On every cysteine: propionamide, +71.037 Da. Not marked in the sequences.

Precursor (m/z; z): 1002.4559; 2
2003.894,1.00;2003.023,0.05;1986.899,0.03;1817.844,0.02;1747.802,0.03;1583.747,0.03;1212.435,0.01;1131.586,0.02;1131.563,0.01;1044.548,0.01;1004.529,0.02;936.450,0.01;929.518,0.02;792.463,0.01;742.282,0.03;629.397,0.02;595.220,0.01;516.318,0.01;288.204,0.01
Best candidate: DAAYCFMSDHYLEVLR (99%)
PTMs: only the fixed ones
Elemental formula: C89H130N22O27S2
Calculated mass: 2002.8917 Da
Intensity explained: 89%
Cleavages seen: 11 of 15
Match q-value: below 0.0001
Organism: Homo sapiens
Precursor neutral mass: 2002.897 Da
Fragment ions:
288.20 y(2)
516.32 y(4)
629.40 y(5)
792.46 y(6)
929.52 y(7)
1044.55 y(8)
1131.59 y(9)
1583.75 y(12)
1817.84 y(14)
595.22 b(5)
742.28 b(6)
1212.44 b(10)
2003.89 p

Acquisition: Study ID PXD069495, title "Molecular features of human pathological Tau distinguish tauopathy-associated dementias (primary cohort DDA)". The sample derives from Homo sapiens. Experimental condition: material: cerebral cortex; clinical group: chronic traumatic encephalopathy; extract: sarkosyl-insoluble fraction. Protein cleavage by trypsin. Acquisition was done on timsTOF Pro.